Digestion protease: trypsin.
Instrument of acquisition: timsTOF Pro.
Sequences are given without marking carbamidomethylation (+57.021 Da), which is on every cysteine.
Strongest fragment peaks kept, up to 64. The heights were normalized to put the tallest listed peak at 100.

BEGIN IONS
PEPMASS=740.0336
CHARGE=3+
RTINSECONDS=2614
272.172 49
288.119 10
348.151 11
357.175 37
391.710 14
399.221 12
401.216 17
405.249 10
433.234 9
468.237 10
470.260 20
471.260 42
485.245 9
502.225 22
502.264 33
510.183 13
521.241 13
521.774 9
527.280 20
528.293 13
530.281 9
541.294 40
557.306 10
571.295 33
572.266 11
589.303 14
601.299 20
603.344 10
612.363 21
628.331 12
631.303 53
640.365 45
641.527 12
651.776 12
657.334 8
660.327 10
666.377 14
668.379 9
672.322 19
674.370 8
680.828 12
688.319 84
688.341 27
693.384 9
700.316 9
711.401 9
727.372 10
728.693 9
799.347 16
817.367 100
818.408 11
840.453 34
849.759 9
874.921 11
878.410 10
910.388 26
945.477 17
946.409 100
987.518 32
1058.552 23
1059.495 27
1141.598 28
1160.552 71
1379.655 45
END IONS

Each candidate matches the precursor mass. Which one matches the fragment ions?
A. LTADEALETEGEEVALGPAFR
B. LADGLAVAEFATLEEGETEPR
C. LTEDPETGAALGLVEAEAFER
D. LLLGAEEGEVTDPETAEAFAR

(B)

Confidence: 99%
Annotation: y(2) 272.172, int. GET 288.119, b(4) 357.175, y(3) 401.216, b(5) 470.260, y(4) 502.264, y(9)-H2O^2+ 521.241, b(6) 541.294, y(10)-NH3^2+ 572.266, y(5) 631.303, b(7) 640.365, y(12)-H2O^2+ 680.828, y(6) 688.319, b(8)-H2O 693.384, b(8) 711.401, y(7)-H2O 799.347, y(7) 817.367, b(9) 840.453, y(16)^2+ 874.921, y(8) 946.409, b(10) 987.518, b(11) 1058.552, y(9) 1059.495, b(12)-H2O 1141.598, y(10) 1160.552